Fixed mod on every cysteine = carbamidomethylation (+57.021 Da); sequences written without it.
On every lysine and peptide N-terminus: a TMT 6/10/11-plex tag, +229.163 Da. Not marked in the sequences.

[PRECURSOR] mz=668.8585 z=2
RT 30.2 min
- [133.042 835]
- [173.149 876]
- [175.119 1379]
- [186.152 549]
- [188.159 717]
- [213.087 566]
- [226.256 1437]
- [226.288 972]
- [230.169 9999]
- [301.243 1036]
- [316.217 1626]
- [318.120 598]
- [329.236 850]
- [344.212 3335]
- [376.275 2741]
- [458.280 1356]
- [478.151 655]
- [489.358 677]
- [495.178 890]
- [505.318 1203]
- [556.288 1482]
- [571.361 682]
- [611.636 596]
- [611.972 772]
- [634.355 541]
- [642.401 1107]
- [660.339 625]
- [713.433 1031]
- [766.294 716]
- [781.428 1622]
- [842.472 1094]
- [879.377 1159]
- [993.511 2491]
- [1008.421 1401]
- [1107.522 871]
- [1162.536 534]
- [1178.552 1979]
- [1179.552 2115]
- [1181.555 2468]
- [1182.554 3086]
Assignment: NPDFEEK
Conf.: firm, 99%
Mods: only the fixed ones
Intensity explained: 44%
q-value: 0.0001
From protein: Phospholipase DDHD1 (DDHD1, Q8NEL9)
Species: Homo sapiens
Labelled peaks:
ion	m/z
y1+ +K	376.28
y2+ +E	505.32
y3+ +E	634.36
y4+ +F	781.43
y6+ +PD	993.51
b1+ +N	344.21
b3+ +PD	556.29
a1+	316.22
prec-NH3++	660.34
intact tag	230.17

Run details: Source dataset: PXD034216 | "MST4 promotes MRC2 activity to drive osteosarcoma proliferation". Material from Homo sapiens was analysed. Conditions of this sample: strain: SaOS-2; material: osteosarcoma cells; tmt mix: MST4 overexpression and empty vector control, three replicates each. Proteins were subjected to digestion with trypsin. Fragmentation: HCD; instrument: Orbitrap Fusion.